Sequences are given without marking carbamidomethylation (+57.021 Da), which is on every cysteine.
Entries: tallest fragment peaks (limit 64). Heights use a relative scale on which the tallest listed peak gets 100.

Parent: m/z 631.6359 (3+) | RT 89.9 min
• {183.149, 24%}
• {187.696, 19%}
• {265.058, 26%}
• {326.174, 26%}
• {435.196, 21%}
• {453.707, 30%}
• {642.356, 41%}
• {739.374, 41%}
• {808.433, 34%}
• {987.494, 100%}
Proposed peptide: RYDQVPIDPS[+79.9663]PELQR
Probability: 60%
Matched peaks: [(987.494, "b8"), (642.356, "y5"), (808.433, "y7-98"), (453.707, "y7^2+"), (265.058, "int PS[+79.9663]"), (435.196, "b3")]

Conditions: Taxonomy: Caenorhabditis elegans. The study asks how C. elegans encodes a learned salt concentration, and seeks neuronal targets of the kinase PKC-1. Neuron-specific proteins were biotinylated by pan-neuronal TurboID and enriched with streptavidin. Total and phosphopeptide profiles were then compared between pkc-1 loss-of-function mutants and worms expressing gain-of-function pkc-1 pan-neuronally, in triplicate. Recorded for this sample: material: whole animals, neuronal proteins labelled by TurboID; genotype: pan-neuronal pkc-1(A160E) gain of function; pan-neuronal TurboID; time: young adult; extract: streptavidin-enriched proteins, phosphopeptides. Proteins were proteolysed with trypsin. Fragmentation was carried out by HCD, with Q Exactive HF as the instrument.